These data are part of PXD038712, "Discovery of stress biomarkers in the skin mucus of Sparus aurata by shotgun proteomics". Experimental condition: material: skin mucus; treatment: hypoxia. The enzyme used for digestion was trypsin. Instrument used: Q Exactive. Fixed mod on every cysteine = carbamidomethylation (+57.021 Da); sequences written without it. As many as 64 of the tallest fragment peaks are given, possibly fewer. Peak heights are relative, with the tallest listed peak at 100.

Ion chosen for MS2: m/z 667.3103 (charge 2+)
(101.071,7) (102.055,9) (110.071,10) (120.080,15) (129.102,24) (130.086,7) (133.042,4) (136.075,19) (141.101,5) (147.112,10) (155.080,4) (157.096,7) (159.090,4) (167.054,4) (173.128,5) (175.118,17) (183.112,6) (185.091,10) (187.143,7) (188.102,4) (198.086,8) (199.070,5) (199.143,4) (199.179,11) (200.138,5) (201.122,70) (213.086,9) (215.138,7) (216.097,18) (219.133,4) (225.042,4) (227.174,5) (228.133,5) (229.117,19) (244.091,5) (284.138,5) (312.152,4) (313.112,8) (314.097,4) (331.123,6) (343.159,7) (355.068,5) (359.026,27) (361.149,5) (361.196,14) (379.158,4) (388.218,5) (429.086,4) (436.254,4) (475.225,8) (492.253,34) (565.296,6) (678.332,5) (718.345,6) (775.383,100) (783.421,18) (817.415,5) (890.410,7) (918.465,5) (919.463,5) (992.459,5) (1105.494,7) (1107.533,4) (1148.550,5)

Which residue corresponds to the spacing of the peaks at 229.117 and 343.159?
Taking the difference yields 114.042, in agreement with asparagine (N), residue mass 114.043.

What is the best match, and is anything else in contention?
- DINTDPWPGYR (confidence 99%)

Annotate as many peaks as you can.
y1 = 175.12 | y4 = 492.25 | y5 = 678.33 | y6 = 775.38 | y7 = 890.41 | y9 = 1105.49 | b2 = 229.12 | b3 = 343.16 | y4-NH3 = 475.23 | a2 = 201.12 | int PG = 155.08 | int DP-CO = 185.09 | int NT-CO = 188.10 | int NT-H2O = 198.09 | int IN-CO = 200.14 | int DP = 213.09 | int NT = 216.10 | int IN = 228.13 | int PW = 284.14 | int NTD-H2O = 313.11 | int NTD = 331.12 | imm(Y) = 136.08 | imm(W) = 159.09